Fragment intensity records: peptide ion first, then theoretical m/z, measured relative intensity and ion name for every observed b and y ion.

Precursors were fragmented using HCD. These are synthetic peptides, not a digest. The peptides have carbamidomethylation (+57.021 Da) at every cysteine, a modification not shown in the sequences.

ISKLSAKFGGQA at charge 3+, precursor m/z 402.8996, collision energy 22
547.304 100 y11++,
559.322 100 b11++,
495.293 49 b10++,
201.123 20 b2,
329.218 18 b3,
600.372 13 b6,
442.302 11 b4,
878.473 10 y9,
364.737 8 b7++,
466.782 8 b9++,
765.389 6 y8,
529.334 6 b5,
607.320 5 y6,
300.689 5 b6++

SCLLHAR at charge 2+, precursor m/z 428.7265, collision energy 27
609.383 100 y5,
496.299 78 y4,
248.070 64 b2,
383.215 63 y3,
385.211 31 y6++,
361.154 27 b3,
246.156 17 y2,
175.119 14 y1,
305.195 14 y5++,
248.653 4 y4++,
611.297 4 b5,
769.414 4 y6,
474.238 2 b4,
682.334 1 b6

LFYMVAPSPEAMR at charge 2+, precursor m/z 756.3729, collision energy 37
787.377 100 y7,
858.414 71 y8,
261.160 50 b2,
957.482 42 y9,
424.223 24 b3,
1088.523 24 y10,
175.119 20 y1,
377.197 15 y3,
1251.586 12 y11,
603.292 10 y5,
690.324 4 y6,
306.159 2 y2

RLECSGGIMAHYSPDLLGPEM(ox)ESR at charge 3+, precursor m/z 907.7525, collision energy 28
731.832 100 b13++,
606.784 97 b11++,
1075.502 71 b10,
688.316 70 b12++,
1259.594 67 y11,
1346.626 52 y12,
837.872 48 b15++,
1047.514 29 y9,
950.956 27 b17++,
821.346 26 y7,
894.414 26 b16++,
873.425 22 b8,
1004.465 21 b9,
934.430 19 y8,
823.878 17 y14++,
175.119 15 y1,
1509.689 14 y13,
764.324 14 y6,
979.467 12 b18++,
780.358 11 b14++,
437.216 11 b8++,
1212.561 11 b11,
391.194 11 y3,
502.736 10 b9++

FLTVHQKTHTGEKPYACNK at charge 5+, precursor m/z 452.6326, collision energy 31
600.293 100 y15+++,
376.673 51 y6++,
752.340 51 y6,
584.277 35 y10++,
492.223 35 y4,
633.316 27 y16+++,
261.156 27 y2,
261.160 27 b2,
655.287 22 y5,
147.113 21 y1,
666.999 17 y17+++,
667.000 17 b17+++,
421.186 16 y3,
554.607 16 y14+++,
533.753 15 y9++,
703.330 11 y12++,
435.540 10 y11+++,
652.806 9 y11++,
767.378 8 y13++,
831.407 8 y14++,
511.921 7 y13+++,
440.721 7 y7++,
469.222 5 y12+++,
505.242 5 y8++,
362.207 3 b3

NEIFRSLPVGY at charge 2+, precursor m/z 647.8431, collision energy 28
860.462 100 b7,
435.224 66 y4,
239.103 53 y2,
1056.584 52 b9,
938.509 39 y8,
1051.594 38 y9,
244.093 35 b2,
479.261 28 b8++,
182.081 26 y1,
1113.605 19 b10,
357.177 16 b3,
430.735 10 b7++,
791.441 8 y7,
747.378 8 b6,
660.346 5 b5,
557.306 5 b10++,
548.308 4 y5,
528.795 4 b9++,
338.171 4 y3,
374.193 1 b6++,
1180.636 1 y10,
957.515 1 b8,
526.300 1 y9++

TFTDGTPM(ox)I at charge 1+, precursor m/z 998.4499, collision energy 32
376.190 100 y3,
279.137 18 y2,
249.123 4 b2,
477.238 2 y4,
623.267 2 b6,
350.171 1 b3,
522.219 1 b5,
465.198 1 b4

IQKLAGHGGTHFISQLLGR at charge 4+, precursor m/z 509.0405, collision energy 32
673.399 100 y6,
550.802 36 b11++,
786.483 36 y7,
345.224 25 y3,
775.913 23 y15++,
458.309 20 y4,
242.150 19 b2,
598.004 19 y17+++,
624.336 18 b12++,
832.455 17 y16++,
586.367 16 y5,
933.552 16 y8,
643.354 15 y12++,
740.394 11 y14++,
175.119 11 y1,
232.140 10 y2,
711.884 9 y13++,
367.537 7 b11+++,
416.560 6 b12+++,
482.272 5 b10++,
724.394 4 b14++,
535.809 4 y9++,
370.245 3 b3,
555.306 3 y16+++,
788.423 3 b15++,
601.341 3 b17+++,
640.690 2 y18+++